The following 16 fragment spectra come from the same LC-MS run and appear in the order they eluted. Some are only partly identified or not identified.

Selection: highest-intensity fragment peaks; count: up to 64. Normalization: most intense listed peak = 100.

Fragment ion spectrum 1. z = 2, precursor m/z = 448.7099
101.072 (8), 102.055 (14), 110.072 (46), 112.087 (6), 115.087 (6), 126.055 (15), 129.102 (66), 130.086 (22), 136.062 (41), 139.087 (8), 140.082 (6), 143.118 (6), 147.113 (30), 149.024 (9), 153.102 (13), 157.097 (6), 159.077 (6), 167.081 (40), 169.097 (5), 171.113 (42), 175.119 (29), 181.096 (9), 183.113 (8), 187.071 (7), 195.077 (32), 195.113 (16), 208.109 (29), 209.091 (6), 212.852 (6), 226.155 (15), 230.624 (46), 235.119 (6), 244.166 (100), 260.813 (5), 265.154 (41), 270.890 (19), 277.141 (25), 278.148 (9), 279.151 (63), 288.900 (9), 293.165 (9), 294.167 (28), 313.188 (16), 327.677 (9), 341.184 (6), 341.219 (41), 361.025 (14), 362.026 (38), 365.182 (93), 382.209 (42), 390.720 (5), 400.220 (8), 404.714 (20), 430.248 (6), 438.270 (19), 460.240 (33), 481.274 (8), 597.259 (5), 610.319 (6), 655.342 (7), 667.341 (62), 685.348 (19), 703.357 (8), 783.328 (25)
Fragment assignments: 147.113 y(1); 244.166 y(2); 597.259 y(5); 783.328 y(7); 171.113 b(2); 129.102 y(1)-H2O; 130.086 y(1)-NH3; 226.155 y(2)-H2O; 313.188 y(3)-H3PO4; 400.220 y(4)-H3PO4; 685.348 y(7)-H3PO4; 153.102 b(2)-H2O; 143.118 a(2); 102.055 imm(E)
Top hit: IGEVSS[Phospho]PK
Estimated confidence: 0.95
Error: +0.0 ppm | Neutral mass: 895.405 Da

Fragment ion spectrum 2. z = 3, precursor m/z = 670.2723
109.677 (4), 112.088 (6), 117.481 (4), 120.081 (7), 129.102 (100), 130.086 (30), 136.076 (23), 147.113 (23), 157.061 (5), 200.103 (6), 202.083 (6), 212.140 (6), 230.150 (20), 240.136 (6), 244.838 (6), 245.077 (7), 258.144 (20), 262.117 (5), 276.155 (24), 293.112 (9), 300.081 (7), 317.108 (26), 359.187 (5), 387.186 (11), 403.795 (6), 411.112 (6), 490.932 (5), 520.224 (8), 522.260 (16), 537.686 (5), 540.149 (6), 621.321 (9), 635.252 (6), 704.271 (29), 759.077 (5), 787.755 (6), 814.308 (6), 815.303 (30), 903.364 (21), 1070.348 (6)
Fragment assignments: 147.113 y(1); 276.155 y(2); 520.224 y(4); 635.252 y(5); 230.150 b(2); 522.260 b(4); 621.321 b(5); 129.102 y(1)-H2O; 130.086 y(1)-NH3; 258.144 y(2)-H2O; 387.186 y(3)-H2O; 704.271 y(6)-H3PO4; 903.364 y(8)-H3PO4; 212.140 b(2)-H2O; 200.103 internal AQ; 202.083 internal SN; 245.077 internal DE; 293.112 internal EY; 317.108 internal SND; 136.076 imm(Y)
Top hit: TKEYVSNDAAQS[Phospho]DDEEK
Estimated confidence: 0.98
Error: +0.2 ppm | Neutral mass: 2007.795 Da

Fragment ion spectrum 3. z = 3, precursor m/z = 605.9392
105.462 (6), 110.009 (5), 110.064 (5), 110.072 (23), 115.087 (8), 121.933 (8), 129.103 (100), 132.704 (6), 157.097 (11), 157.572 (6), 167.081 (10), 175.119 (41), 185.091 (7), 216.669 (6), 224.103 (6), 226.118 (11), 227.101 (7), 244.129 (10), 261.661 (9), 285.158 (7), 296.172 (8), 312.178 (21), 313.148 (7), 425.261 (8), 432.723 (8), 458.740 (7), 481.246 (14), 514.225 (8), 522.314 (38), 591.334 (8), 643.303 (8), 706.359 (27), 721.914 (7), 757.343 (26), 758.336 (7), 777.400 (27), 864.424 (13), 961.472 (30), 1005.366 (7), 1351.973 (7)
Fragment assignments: 175.119 y(1); 312.178 y(2); 425.261 y(3); 522.314 y(4); 261.661 y(4)++; 244.129 b(2); 643.303 b(7); 757.343 b(8); 591.334 y(5)-H3PO4; 296.172 y(5)-H3PO4++; 706.359 y(6)-H3PO4; 777.400 y(7)-H3PO4; 864.424 y(8)-H3PO4; 432.723 y(8)-H3PO4++; 481.246 y(9)-H3PO4++; 226.118 b(2)-H2O; 227.101 b(2)-NH3; 313.148 b(7)-H2O++; 157.097 internal PS-CO; 167.081 internal PS-H2O; 185.091 internal PS; 514.225 internal PSGASN; 110.072 imm(H)
Top hit: KDPSGASNPSADS[Phospho]PLHR
Estimated confidence: 0.99
Error: +0.5 ppm | Neutral mass: 1814.796 Da

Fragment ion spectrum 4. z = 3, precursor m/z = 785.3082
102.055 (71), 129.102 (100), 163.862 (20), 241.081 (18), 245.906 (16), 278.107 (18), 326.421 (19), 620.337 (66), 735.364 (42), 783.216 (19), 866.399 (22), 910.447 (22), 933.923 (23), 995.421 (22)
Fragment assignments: 620.337 y(5); 735.364 y(6); 866.399 y(7); 129.102 y(1)-H2O; 102.055 imm(E)
Top hit: KM[Oxidation]LGEDS[Phospho]DEEEEMDTSERK
Estimated confidence: 0.60
Neutral mass: 2352.903 Da

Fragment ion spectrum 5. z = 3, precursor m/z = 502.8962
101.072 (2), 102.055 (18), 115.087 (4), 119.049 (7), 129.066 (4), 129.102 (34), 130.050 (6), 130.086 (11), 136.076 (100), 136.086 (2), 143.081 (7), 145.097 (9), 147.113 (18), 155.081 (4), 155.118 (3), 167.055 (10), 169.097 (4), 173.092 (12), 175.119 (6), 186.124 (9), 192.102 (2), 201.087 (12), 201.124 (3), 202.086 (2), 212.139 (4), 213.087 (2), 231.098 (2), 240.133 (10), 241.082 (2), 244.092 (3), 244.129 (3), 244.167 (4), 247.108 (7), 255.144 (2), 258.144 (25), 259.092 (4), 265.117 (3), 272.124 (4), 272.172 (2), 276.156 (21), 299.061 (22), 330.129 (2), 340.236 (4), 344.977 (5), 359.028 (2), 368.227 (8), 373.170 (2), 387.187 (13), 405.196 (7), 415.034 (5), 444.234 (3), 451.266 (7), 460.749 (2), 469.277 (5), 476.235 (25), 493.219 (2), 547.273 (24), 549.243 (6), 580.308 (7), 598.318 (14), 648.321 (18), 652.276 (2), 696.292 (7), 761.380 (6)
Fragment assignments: 147.113 y(1); 276.156 y(2); 405.196 y(3); 476.235 y(4); 547.273 y(5); 648.321 y(6); 186.124 b(2); 696.292 b(6); 129.102 y(1)-H2O; 130.086 y(1)-NH3; 258.144 y(2)-H2O; 387.187 y(3)-H2O; 652.276 y(11)-H2O++; 169.097 b(2)-NH3; 255.144 b(3)-H3PO4; 368.227 b(4)-H3PO4; 469.277 b(5)-H3PO4; 549.243 b(5)-H2O; 598.318 b(6)-H3PO4; 761.380 b(7)-H3PO4; 115.087 internal AA-CO; 143.081 internal AA; 145.097 internal TA-CO; 155.081 internal TA-H2O; 173.092 internal TA; 201.087 internal AE; 213.087 internal TE-H2O; 231.098 internal TE; 241.082 internal EE-H2O; 244.129 internal TAA; 247.108 internal YT-H2O; 259.092 internal EE; 265.117 internal YT; 272.124 internal AAE; 330.129 internal AEE; 373.170 internal TAAE; 102.055 imm(E); 136.076 imm(Y)
Top hit: KGS[Phospho]ITEYTAAEEK
Estimated confidence: 0.95
Next best: KGSIT[Phospho]EYTAAEEK [0.05]
Localization is not certain.
Error: +1.1 ppm | Neutral mass: 1505.667 Da

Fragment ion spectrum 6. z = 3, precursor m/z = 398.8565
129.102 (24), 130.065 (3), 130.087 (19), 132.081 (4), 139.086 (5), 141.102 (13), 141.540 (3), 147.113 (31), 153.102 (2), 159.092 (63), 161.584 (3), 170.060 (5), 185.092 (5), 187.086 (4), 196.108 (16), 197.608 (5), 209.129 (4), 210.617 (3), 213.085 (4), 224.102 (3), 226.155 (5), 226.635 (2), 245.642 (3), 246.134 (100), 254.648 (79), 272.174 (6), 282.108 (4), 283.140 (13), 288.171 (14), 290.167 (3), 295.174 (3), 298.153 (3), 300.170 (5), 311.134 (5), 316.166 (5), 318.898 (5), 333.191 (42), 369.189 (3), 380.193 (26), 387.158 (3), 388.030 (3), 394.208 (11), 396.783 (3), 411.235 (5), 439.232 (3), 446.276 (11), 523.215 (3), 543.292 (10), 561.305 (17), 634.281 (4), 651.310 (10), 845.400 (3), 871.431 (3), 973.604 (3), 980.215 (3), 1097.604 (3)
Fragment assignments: 147.113 y(1); 333.191 y(2); 446.276 y(3); 561.305 y(4); 226.155 b(2); 129.102 y(1)-H2O; 130.087 y(1)-NH3; 316.166 y(2)-NH3; 543.292 y(4)-H2O; 871.431 y(8)-H3PO4; 209.129 b(2)-NH3; 295.174 b(3)-H2O; 439.232 b(5)-H3PO4; 651.310 b(7)-H3PO4; 159.092 imm(W)
Top hit: KPSGS[Phospho]PDLWK
Estimated confidence: 0.75
Next best: KPS[Phospho]GSPDLWK [0.25]
Localization is not certain.
Neutral mass: 1193.548 Da

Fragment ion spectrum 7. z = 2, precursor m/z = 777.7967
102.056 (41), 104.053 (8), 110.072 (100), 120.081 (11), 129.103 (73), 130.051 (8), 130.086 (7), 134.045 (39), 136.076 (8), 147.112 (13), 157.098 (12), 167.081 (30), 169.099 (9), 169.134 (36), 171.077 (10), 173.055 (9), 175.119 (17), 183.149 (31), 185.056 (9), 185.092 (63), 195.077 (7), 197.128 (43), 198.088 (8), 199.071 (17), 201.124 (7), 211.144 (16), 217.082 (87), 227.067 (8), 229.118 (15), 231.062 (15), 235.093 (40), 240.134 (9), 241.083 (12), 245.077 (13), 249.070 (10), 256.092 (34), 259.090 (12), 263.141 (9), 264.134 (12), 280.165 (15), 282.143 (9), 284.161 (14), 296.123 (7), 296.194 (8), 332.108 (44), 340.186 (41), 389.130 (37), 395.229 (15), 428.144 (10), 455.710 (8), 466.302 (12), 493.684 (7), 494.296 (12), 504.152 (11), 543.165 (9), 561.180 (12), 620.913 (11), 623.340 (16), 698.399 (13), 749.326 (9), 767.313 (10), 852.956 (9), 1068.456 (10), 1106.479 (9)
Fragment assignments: 134.045 y(1); 235.093 y(2); 197.128 b(2); 284.161 b(3); 494.296 b(5); 623.340 b(6); 217.082 y(2)-H2O; 332.108 y(3)-H2O; 389.130 y(4)-H2O; 504.152 y(5)-H2O; 561.180 y(6)-H2O; 169.134 a(2); 466.302 a(5); 264.134 internal PSP-H2O; 282.143 internal PSP; 340.186 internal PLE; 395.229 internal PSPL; 102.056 imm(E)
Top hit: VPSPLEGS[Phospho]EGDGDTD
Estimated confidence: 0.80
Next best: VPSPLEGSEGDGDT[Phospho]D [0.10]
Localization is not certain.
Neutral mass: 1553.579 Da

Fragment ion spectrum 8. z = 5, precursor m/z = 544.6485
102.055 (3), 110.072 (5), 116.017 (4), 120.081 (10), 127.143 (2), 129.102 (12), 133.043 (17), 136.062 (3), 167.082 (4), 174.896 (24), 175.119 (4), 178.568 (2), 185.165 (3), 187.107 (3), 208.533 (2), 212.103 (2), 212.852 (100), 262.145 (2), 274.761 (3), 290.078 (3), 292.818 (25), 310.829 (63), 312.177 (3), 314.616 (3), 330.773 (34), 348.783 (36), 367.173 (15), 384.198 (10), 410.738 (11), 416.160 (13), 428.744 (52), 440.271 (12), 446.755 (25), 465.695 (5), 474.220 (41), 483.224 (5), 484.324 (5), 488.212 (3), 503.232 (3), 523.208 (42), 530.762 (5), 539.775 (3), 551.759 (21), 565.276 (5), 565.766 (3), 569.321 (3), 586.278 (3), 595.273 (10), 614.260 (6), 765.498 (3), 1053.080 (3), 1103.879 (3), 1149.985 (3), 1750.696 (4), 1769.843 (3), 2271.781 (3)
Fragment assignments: 440.271 y(3); 503.232 y(7)++; 551.759 y(8)++; 595.273 y(9)++; 416.160 b(7)++; 465.695 b(8)++; 523.208 b(9)++; 129.102 y(1)-H2O; 384.198 b(4)-H3PO4; 367.173 b(7)-H3PO4++; 474.220 b(9)-H3PO4++; 530.762 b(10)-H3PO4++; 102.055 imm(E); 110.072 imm(H); 120.081 imm(F); 133.043 imm(C(cam))
Top hit: RSAS[Phospho]PHDVDLC[Carbamidomethyl]LVSPC[Carbamidomethyl]EFEHRK
Estimated confidence: 0.70
Next best: RS[Phospho]ASPHDVDLC[Carbamidomethyl]LVSPC[Carbamidomethyl]EFEHRK [0.20]
Localization is not certain.
Neutral mass: 2718.206 Da

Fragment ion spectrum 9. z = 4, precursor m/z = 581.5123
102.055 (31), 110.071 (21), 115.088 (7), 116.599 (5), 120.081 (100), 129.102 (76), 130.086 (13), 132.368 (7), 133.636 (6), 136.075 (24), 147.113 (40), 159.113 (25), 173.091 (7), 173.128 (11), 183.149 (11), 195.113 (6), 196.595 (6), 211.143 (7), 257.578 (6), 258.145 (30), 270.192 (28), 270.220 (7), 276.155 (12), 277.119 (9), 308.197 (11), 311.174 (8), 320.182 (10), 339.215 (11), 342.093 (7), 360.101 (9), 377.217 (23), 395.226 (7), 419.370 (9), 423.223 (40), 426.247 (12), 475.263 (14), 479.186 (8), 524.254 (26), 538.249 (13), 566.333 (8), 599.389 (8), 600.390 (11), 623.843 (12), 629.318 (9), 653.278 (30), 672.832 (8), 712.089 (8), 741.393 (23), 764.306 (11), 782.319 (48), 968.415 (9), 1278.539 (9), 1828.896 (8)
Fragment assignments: 147.113 y(1); 276.155 y(2); 423.223 y(3); 538.249 y(4); 653.278 y(5); 782.319 y(6); 968.415 y(8); 270.192 b(2); 129.102 y(1)-H2O; 130.086 y(1)-NH3; 258.145 y(2)-H2O; 764.306 y(6)-H2O; 339.215 b(3)-H3PO4; 426.247 b(4)-H3PO4; 524.254 b(10)-H3PO4++; 629.318 b(12)-H3PO4++; 672.832 b(13)-H3PO4++; 183.149 internal PL-CO; 195.113 internal PP; 211.143 internal PL; 277.119 internal FE; 308.197 internal PPL; 342.093 internal EDD-H2O; 360.101 internal EDD; 395.226 internal PPLS; 102.055 imm(E); 120.081 imm(F)
Top hit: RLS[Phospho]SAS[Phospho]TGKPPLSVEDDFEK
Estimated confidence: 0.45
Next best: RLS[Phospho]SAST[Phospho]GKPPLSVEDDFEK [0.20]; RLSS[Phospho]AS[Phospho]TGKPPLSVEDDFEK [0.20]; RLSS[Phospho]AST[Phospho]GKPPLSVEDDFEK [0.10]
Localization is not certain.
Neutral mass: 2322.020 Da

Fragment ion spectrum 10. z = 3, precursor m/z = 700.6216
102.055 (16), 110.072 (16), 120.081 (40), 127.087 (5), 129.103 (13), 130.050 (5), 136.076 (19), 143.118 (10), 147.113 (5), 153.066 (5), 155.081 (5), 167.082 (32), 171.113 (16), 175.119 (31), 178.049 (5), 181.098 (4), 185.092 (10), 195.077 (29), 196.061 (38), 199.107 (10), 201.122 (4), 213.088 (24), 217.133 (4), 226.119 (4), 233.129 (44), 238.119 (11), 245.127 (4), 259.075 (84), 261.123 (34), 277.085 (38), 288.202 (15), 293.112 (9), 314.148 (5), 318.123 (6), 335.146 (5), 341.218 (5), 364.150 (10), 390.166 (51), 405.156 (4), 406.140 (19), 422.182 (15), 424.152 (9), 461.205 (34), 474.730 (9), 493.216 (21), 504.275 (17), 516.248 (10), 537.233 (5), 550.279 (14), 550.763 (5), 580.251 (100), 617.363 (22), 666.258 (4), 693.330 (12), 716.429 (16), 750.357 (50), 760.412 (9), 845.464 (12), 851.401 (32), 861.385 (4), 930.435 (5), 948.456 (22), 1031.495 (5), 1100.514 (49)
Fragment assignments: 175.119 y(1); 335.146 y(2); 422.182 y(3); 493.216 y(4); 580.251 y(5); 693.330 y(6); 750.357 y(7); 851.401 y(8); 948.456 y(9); 474.730 y(9)++; 277.085 b(2); 424.152 b(3); 318.123 y(2)-NH3; 405.156 y(3)-NH3; 930.435 y(9)-H2O; 1031.495 y(10)-H3PO4; 516.248 y(10)-H3PO4++; 213.088 b(2)-CH4SO; 259.075 b(2)-H2O; 406.140 b(3)-H2O; 666.258 b(5)-H2O; 102.055 a(1); 143.118 internal GI-CO; 171.113 internal GI; 181.098 internal PT-H2O; 199.107 internal PT; 201.122 internal IS; 217.133 internal FP-CO; 233.129 internal PY-CO; 245.127 internal FP; 261.123 internal PY; 293.112 internal YE; 364.150 internal YEA; 390.166 internal PYE; 461.205 internal PYEA; 537.233 internal FPYE; 120.081 imm(F); 136.076 imm(Y)
Top hit: EM[Oxidation]FPYEAST[Phospho]PTGISASC[Carbamidomethyl]R
Estimated confidence: 0.90
Next best: EM[Oxidation]FPYEAS[Phospho]TPTGISASC[Carbamidomethyl]R [0.05]
Localization is not certain.
Error: +2.5 ppm | Neutral mass: 2098.843 Da

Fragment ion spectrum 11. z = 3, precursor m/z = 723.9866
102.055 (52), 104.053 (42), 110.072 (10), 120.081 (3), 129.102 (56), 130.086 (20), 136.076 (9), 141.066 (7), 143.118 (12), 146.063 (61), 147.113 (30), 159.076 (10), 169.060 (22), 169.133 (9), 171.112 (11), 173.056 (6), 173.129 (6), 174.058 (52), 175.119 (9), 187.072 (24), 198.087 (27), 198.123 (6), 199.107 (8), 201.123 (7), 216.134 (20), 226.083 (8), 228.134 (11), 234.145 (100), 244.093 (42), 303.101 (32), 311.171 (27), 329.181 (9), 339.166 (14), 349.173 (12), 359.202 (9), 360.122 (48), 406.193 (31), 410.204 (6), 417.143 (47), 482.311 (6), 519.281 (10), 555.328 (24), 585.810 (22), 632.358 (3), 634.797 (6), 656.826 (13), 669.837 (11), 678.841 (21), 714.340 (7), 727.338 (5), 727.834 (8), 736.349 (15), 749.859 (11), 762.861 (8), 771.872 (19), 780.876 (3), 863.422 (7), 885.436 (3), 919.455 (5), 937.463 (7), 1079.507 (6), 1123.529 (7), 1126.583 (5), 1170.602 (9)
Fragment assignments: 147.113 y(1); 234.145 y(2); 349.173 y(3); 406.193 y(4); 519.281 y(5); 632.358 y(6); 634.797 y(11)++; 727.834 y(13)++; 174.058 b(1); 303.101 b(2); 360.122 b(3); 417.143 b(4); 129.102 y(1)-H2O; 130.086 y(1)-NH3; 216.134 y(2)-H2O; 1170.602 y(11)-H3PO4; 585.810 y(11)-H3PO4++; 678.841 y(13)-H3PO4++; 736.349 y(14)-H3PO4++; 771.872 y(15)-H3PO4++; 885.436 y(18)-H3PO4++; 146.063 a(1); 143.118 internal GL-CO; 159.076 internal EG-CO; 169.060 internal EG-H2O; 171.112 internal GL; 173.056 internal DG; 187.072 internal EG; 226.083 internal EGG-H2O; 228.134 internal GGL; 244.093 internal EGG; 102.055 imm(E); 104.053 imm(M)
Top hit: [Acetyl]-MEGGLADGEPDRTS[Phospho]LLGDSK
Estimated confidence: 0.70
Next best: [Acetyl]-MEGGLADGEPDRT[Phospho]SLLGDSK [0.25]
Localization is not certain.
Neutral mass: 2168.938 Da

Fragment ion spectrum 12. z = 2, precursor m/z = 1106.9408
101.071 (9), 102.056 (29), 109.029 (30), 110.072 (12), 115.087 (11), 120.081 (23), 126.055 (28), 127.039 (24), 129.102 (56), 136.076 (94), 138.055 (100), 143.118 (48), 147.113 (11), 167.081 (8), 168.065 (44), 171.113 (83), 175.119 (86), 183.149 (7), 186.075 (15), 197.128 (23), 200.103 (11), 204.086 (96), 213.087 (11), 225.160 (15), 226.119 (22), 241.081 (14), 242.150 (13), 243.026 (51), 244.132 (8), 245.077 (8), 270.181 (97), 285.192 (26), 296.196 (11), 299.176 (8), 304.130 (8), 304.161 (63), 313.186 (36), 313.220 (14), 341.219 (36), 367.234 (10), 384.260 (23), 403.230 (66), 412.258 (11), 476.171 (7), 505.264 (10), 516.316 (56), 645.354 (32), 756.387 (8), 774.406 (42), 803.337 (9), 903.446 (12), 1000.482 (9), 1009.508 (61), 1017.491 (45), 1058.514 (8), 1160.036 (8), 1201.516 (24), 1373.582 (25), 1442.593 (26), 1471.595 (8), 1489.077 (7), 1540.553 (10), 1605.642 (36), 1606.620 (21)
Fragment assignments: 175.119 y(1); 304.161 y(2); 403.230 y(3); 516.316 y(4); 645.354 y(5); 774.406 y(6); 903.446 y(7); 1017.491 y(8); 171.113 b(2); 270.181 b(3); 341.219 b(4); 412.258 b(5); 756.387 y(6)-H2O; 1201.516 y(10)-H3PO4; 1373.582 y(12)-H3PO4; 1540.553 y(13)-H3PO4; 143.118 a(2); 384.260 a(5); 242.150 internal VAA; 102.056 imm(E); 136.076 imm(Y)
Top hit: GLVAAYS[Phospho]GDS[Phospho]DNEEELVER
Estimated confidence: 0.90
Next best: GLVAAY[Phospho]SGDS[Phospho]DNEEELVER [0.10]
Localization is not certain.
Error: +2.7 ppm | Neutral mass: 2211.867 Da

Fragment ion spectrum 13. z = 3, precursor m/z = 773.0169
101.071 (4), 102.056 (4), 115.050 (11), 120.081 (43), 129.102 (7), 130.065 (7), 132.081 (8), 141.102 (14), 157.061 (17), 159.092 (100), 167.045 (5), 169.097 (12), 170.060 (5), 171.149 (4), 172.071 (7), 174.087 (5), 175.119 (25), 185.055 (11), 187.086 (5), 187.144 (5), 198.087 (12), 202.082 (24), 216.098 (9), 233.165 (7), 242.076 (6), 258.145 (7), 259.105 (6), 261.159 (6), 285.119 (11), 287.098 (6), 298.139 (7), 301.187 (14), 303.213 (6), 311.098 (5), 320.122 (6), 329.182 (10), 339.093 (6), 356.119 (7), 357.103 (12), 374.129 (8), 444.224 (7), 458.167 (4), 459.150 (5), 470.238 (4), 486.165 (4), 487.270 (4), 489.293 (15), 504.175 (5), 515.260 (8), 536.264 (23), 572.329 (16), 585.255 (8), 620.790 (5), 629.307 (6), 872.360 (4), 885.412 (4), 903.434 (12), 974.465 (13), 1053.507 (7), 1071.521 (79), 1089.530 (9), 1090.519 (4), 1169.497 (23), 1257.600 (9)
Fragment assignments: 175.119 y(1); 303.213 y(2); 489.293 y(3); 872.360 y(6); 1169.497 y(9); 585.255 y(9)++; 202.082 b(2); 259.105 b(3); 374.129 b(4); 572.329 y(4)-H3PO4; 903.434 y(7)-H3PO4; 974.465 y(8)-H3PO4; 1071.521 y(9)-H3PO4; 536.264 y(9)-H3PO4++; 1257.600 y(10)-H3PO4; 629.307 y(10)-H3PO4++; 185.055 b(2)-NH3; 242.076 b(3)-NH3; 356.119 b(4)-H2O; 357.103 b(4)-NH3; 504.175 b(5)-NH3; 174.087 a(2); 141.102 internal PA-CO; 169.097 internal PA; 172.071 internal NG; 198.087 internal ASG-H2O; 216.098 internal ASG; 233.165 internal FL-CO; 258.145 internal SGL; 261.159 internal FL; 287.098 internal NGD; 298.139 internal PAE; 320.122 internal GDF; 329.182 internal LASG; 444.224 internal SGLW; 102.056 imm(E); 120.081 imm(F); 159.092 imm(W)
Top hit: SNGDFLASGLWPAESDT[Phospho]WKR
Estimated confidence: 0.85
Next best: SNGDFLASGLWPAES[Phospho]DTWKR [0.10]
Localization is not certain.
Error: +3.3 ppm | Neutral mass: 2316.029 Da

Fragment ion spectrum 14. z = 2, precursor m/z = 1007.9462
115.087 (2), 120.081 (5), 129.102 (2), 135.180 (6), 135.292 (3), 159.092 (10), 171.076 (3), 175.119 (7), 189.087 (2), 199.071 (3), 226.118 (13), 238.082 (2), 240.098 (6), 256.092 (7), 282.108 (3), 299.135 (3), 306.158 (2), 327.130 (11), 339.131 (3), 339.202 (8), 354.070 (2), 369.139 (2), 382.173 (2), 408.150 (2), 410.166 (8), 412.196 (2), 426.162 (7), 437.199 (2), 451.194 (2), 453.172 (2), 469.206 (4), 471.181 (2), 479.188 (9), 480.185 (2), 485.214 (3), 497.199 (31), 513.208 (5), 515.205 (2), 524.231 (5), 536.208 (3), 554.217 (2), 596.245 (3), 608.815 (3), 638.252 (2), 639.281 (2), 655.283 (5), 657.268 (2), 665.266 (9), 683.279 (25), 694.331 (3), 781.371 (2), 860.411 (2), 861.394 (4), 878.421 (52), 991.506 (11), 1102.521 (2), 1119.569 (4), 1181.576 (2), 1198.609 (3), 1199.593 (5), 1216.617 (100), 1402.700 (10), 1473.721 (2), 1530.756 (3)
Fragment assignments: 175.119 y(1); 306.158 y(2); 437.199 y(3); 524.231 y(4); 694.331 y(6); 781.371 y(7); 878.421 y(8); 991.506 y(9); 1119.569 y(10); 1216.617 y(11); 608.815 y(11)++; 1402.700 y(12); 1473.721 y(13); 1530.756 y(14); 189.087 b(2); 860.411 y(8)-H2O; 861.394 y(8)-NH3; 1198.609 y(11)-H2O; 1199.593 y(11)-NH3; 171.076 b(2)-H2O; 515.205 b(6)-H3PO4; 226.118 internal PQ; 339.202 internal PQL; 354.070 internal S[Phospho]EG; 412.196 internal WPQ; 159.092 imm(W)
Top hit: STS[Phospho]EGAWPQLPSGLSMMR
Estimated confidence: 0.80
Next best: S[Phospho]TSEGAWPQLPSGLSMMR [0.15]; ST[Phospho]SEGAWPQLPSGLSMMR [0.05]
Localization is not certain.
Neutral mass: 2013.878 Da

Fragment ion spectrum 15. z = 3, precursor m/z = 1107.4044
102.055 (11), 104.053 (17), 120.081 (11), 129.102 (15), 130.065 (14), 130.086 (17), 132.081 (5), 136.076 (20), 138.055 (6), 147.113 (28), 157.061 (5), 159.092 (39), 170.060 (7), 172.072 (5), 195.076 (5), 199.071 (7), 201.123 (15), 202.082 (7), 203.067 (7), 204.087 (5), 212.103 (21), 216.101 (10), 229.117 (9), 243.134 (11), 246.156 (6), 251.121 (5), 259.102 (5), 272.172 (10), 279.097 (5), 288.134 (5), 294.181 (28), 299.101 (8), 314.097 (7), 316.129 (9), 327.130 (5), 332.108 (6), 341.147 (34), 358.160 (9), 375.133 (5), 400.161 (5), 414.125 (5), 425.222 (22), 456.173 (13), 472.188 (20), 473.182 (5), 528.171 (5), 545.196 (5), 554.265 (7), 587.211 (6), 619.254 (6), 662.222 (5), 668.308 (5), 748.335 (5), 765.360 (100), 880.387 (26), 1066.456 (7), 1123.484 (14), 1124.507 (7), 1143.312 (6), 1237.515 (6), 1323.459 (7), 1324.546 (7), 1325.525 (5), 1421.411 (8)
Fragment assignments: 147.113 y(1); 294.181 y(2); 425.222 y(3); 554.265 y(4); 668.308 y(5); 765.360 y(6); 880.387 y(7); 1066.456 y(8); 1123.484 y(9); 1237.515 y(10); 1324.546 y(11); 316.129 b(2); 545.196 b(5); 1143.312 b(10); 1421.411 b(12); 129.102 y(1)-H2O; 130.086 y(1)-NH3; 748.335 y(6)-NH3; 1323.459 b(12)-H3PO4; 288.134 a(2); 172.072 internal NG; 201.123 internal DL-CO; 202.082 internal SN; 203.067 internal DS; 212.103 internal PN; 229.117 internal DL; 243.134 internal LE; 259.102 internal SNG; 279.097 internal DY; 314.097 internal ESD-H2O; 327.130 internal DPN; 332.108 internal ESD; 341.147 internal PNE; 358.160 internal DLE; 375.133 internal NEM; 456.173 internal DPNE; 472.188 internal PNEM; 619.254 internal PNEMF; 102.055 imm(E); 104.053 imm(M); 120.081 imm(F); 136.076 imm(Y); 159.092 imm(W)
Top hit: WEGGDSNS[Phospho]DDYDLESDMSNGWDPNEMFK
Estimated confidence: 0.65
Next best: WEGGDS[Phospho]NSDDYDLESDMSNGWDPNEMFK [0.30]
Localization is not certain.
Neutral mass: 3319.191 Da

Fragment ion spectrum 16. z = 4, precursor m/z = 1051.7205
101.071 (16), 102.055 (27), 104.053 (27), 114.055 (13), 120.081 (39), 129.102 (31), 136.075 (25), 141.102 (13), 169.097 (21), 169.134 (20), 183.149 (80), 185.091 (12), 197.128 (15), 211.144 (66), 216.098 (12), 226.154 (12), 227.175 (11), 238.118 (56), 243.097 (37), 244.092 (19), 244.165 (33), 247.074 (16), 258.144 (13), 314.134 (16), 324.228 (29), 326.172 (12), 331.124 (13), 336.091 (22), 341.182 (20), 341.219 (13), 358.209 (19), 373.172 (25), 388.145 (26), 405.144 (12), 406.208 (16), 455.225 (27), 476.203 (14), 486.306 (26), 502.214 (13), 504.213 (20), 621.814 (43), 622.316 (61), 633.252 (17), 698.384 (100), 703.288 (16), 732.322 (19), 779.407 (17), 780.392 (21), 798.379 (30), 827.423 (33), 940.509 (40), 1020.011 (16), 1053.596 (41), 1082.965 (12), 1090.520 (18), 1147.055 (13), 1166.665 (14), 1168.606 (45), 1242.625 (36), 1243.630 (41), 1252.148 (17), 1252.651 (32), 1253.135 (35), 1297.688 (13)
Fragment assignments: 244.165 y(2); 358.209 y(3); 486.306 y(4); 698.384 y(6); 827.423 y(7); 940.509 y(8); 1053.596 y(9); 1166.665 y(10); 247.074 b(2); 405.144 b(4); 504.213 b(5); 633.252 b(6); 732.322 b(7); 129.102 y(1)-H2O; 226.154 y(2)-H2O; 341.182 y(3)-NH3; 1082.965 y(18)-H3PO4++; 258.144 internal TGV; 324.228 internal PII; 331.124 internal SQD; 373.172 internal DTGV; 388.145 internal GSQD; 455.225 internal PDKN; 101.071 imm(Q); 102.055 imm(E); 104.053 imm(M)
Top hit: MDTGVEVSDIGSQDAPIILS[Phospho]DS[Phospho]EEEEMIILEPDKNPK
Estimated confidence: 0.50
Next best: MDTGVEVSDIGS[Phospho]QDAPIILS[Phospho]DSEEEEMIILEPDKNPK [0.15]; MDTGVEVS[Phospho]DIGSQDAPIILS[Phospho]DSEEEEMIILEPDKNPK [0.10]; MDTGVEVSDIGS[Phospho]QDAPIILSDS[Phospho]EEEEMIILEPDKNPK [0.05]
Localization is not certain.
Neutral mass: 4202.853 Da

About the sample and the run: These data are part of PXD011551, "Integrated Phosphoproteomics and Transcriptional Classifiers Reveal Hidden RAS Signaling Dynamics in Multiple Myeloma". Sampled organism(s): Homo sapiens. The sample: health: multiple myeloma; strain: MM.1S; extract: phosphopeptide enrichment (Fe3+-IMAC). Protein cleavage by trypsin. The spectra come from Q Exactive Plus, and fragmentation was by HCD.